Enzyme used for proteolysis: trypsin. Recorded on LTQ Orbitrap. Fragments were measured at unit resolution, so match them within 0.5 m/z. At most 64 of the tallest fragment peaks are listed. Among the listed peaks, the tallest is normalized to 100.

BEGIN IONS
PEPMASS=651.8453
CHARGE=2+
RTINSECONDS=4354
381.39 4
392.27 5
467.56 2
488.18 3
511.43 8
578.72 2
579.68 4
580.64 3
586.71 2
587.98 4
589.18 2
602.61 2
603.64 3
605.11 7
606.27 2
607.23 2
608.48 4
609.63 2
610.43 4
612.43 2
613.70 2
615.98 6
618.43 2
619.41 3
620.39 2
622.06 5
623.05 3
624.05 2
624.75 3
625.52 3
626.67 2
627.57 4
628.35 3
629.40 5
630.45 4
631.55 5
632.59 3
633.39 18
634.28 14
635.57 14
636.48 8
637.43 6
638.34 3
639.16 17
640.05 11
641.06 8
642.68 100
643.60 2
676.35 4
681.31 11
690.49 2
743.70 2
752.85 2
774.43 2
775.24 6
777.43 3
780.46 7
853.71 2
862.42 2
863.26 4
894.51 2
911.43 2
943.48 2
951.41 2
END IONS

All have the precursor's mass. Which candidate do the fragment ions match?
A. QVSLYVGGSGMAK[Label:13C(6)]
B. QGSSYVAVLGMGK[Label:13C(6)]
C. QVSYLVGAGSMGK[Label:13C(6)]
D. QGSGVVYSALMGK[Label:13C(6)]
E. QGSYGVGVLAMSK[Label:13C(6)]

Answer: B

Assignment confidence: almost certain
Assignments:
610.43 → y(6)
681.31 → y(7) +A
780.46 → y(8) +V
943.48 → y(9) +Y
774.43 → b(8)-H2O
775.24 → b(8)-NH3
642.68 → prec-H2O 2+